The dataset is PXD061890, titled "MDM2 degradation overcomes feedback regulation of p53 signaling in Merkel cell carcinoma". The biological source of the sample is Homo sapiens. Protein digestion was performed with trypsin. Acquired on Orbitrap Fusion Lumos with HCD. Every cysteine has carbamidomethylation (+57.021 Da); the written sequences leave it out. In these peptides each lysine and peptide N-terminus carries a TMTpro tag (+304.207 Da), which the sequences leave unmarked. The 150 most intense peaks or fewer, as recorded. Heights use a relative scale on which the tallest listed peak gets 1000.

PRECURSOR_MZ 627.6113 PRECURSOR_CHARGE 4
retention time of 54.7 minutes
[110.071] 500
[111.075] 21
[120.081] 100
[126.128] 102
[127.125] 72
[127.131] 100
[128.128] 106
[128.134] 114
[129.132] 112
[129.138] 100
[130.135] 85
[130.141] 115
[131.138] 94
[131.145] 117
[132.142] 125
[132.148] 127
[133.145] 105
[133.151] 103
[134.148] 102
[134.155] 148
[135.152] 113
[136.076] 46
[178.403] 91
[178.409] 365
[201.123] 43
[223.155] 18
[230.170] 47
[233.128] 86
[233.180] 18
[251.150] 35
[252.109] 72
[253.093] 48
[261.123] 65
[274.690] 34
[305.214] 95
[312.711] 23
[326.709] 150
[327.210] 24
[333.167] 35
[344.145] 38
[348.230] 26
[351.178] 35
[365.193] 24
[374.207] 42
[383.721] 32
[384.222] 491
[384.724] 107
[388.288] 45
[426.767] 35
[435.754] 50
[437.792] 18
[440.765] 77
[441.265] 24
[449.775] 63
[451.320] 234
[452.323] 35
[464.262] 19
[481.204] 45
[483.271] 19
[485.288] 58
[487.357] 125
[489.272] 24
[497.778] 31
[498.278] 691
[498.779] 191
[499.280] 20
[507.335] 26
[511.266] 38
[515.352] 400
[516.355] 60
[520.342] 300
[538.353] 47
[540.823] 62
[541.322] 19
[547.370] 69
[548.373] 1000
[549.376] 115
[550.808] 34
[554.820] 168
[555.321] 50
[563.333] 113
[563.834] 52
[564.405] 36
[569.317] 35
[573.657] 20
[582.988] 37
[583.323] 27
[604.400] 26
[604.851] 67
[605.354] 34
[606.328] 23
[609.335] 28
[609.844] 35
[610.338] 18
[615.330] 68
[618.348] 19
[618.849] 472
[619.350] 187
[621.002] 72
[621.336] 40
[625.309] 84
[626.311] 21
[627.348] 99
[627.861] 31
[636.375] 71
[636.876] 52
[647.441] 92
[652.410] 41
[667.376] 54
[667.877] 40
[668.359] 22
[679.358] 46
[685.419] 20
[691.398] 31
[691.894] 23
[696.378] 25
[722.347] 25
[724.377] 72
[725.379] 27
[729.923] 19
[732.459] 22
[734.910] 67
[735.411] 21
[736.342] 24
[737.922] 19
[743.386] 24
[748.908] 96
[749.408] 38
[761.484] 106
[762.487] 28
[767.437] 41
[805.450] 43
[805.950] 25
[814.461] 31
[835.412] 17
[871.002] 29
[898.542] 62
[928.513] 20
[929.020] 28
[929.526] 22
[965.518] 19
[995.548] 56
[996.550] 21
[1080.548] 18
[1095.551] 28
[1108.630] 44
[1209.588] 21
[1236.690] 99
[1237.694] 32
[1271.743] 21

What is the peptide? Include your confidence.
PIHDLDLQPYLHNVPK (confidence 0.99)

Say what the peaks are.
imm H 110.071, imm H M+1 111.075, reporter 126.128, reporter 127.125, reporter 127.131, reporter 128.128, reporter 128.134, reporter 129.132, reporter 129.138, reporter 130.135, reporter 130.141, reporter 131.138, reporter 131.145, reporter 132.142, reporter 132.148, reporter 133.145, reporter 133.151, reporter 134.148, reporter 134.155, reporter 135.152, imm Y 136.076, internal IH-CO 223.155, internal PY-CO 233.128, internal IH 251.150, internal HN 252.109, internal HD 253.093, internal PY 261.123, y2²⁺ 274.690, whole tag 305.214, b3²⁺ 326.709, b3²⁺ M+1 327.210, internal DLD 344.145, internal HNV 351.178, internal LHN 365.193, internal PYL 374.207, b4²⁺ 384.222, b4²⁺ M+1 384.724, b5²⁺ 440.765, b5²⁺ M+1 441.265, y5²⁺ 449.775, y1 451.320, y1 M+1 452.323, internal LHNV 464.262, internal HDLD 481.204, a2 487.357, b6-H2O²⁺ 489.272, b6²⁺ 498.278, b6²⁺ M+1 498.779, b6²⁺ M+2 499.280, internal PYLH 511.266, b2 515.352, b2 M+1 516.355, y2 548.373, y2 M+1 549.376, b7²⁺ 554.820, b7²⁺ M+1 555.321, b12³⁺ 582.988, b12³⁺ M+1 583.323, b8-H2O²⁺ 609.844, b8²⁺ 618.849, b8²⁺ M+1 619.350, b13³⁺ 621.002, b13³⁺ M+1 621.336, internal PYLHN 625.309, internal PYLHN M+1 626.311, y8²⁺ 636.375, y8²⁺ M+1 636.876, y3 647.441, b3 652.410, b9²⁺ 667.376, b9²⁺ M+1 667.877, internal PYLHNV 724.377, internal PYLHNV M+1 725.379, b10²⁺ 748.908, b10²⁺ M+1 749.408, y4 761.484, y4 M+1 762.487, b4 767.437, b11²⁺ 805.450, b11²⁺ M+1 805.950, y11²⁺ 814.461, y12²⁺ 871.002, y5 898.542, y13²⁺ 928.513, y13²⁺ M+1 929.020, y13²⁺ M+2 929.526, b6 995.548, b6 M+1 996.550, b7 1108.630, b8 1236.690, b8 M+1 1237.694, y8 1271.743